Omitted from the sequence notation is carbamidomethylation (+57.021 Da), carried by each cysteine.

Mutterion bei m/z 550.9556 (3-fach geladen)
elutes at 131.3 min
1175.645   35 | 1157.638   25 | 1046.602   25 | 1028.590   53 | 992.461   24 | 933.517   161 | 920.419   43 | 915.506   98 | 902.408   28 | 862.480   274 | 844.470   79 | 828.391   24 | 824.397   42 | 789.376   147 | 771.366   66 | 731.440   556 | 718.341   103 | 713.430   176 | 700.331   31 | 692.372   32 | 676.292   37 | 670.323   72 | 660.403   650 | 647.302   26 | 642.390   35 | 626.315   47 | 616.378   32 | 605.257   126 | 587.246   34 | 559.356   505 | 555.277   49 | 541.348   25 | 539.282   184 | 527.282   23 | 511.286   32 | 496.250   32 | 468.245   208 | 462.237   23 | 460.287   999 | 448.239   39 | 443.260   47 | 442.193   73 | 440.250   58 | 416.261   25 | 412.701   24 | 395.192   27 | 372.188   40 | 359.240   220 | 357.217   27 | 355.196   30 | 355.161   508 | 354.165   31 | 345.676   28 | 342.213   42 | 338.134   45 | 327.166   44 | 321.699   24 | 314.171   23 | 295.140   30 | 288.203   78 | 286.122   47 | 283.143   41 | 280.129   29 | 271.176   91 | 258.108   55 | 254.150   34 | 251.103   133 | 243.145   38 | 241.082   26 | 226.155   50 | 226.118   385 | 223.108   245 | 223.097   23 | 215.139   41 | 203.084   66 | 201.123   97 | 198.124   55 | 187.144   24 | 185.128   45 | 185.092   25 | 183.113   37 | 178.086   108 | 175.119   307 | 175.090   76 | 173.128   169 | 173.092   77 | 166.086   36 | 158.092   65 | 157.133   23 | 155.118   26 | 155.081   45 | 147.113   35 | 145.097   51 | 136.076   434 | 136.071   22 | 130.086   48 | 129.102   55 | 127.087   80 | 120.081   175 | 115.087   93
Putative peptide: YSPQEIAMATVTALR
Confidence: almost certain, 99%
Close rivals: none close
Elemental formula: C72H119N19O23S | Calculated mass: 1649.8447 Da | Precursor error: +0.2 ppm | Explained intensity: 82%
Ion assignments: 175.119 (y1+); 288.203 (y2+); 359.240 (y3+); 460.287 (y4+); 559.356 (y5+); 660.403 (y6+); 731.440 (y7+); 862.480 (y8+); 933.517 (y9+); 1046.602 (y10+); 1175.645 (y11+); 251.103 (b2+); 605.257 (b5+); 718.341 (b6+); 789.376 (b7+); 920.419 (b8+); 158.092 (y1-NH3+); 271.176 (y2-NH3+); 342.213 (y3-NH3+); 443.260 (y4-NH3+); 541.348 (y5-H2O+); 642.390 (y6-H2O+); 321.699 (y6-H2O++); 713.430 (y7-H2O+); 357.217 (y7-H2O++); 844.470 (y8-H2O+); 915.506 (y9-H2O+); 1028.590 (y10-H2O+); 1157.638 (y11-H2O+); 692.372 (y13-NH3++); 587.246 (b5-H2O+); 700.331 (b6-H2O+); 771.366 (b7-H2O+); 902.408 (b8-H2O+); 223.108 (a2+); 145.097 (internal-AT-CO); 155.081 (internal-AT-H2O); 157.133 (internal-IA-CO); 173.092 (internal-AT); 173.128 (internal-TV-CO); 175.090 (internal-AM-CO); 183.113 (internal-TV-H2O); 185.092 (internal-SP); 185.128 (internal-IA); 198.124 (internal-PQ-CO); 201.123 (internal-TV); 203.084 (internal-AM); 226.118 (internal-PQ); 258.108 (internal-QE); 314.171 (internal-EIA); 355.161 (internal-PQE); 442.193 (internal-SPQE); 468.245 (internal-PQEI); 539.282 (internal-PQEIA); 670.323 (internal-PQEIAM); 136.076 (imm Y)

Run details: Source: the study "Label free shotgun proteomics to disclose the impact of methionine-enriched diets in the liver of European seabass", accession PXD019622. The sample material stems from Dicentrarchus labrax. Conditions of this sample: material: liver; time: 85 days of feeding. Peptides were generated by digestion with trypsin. These spectra were measured on Q Exactive.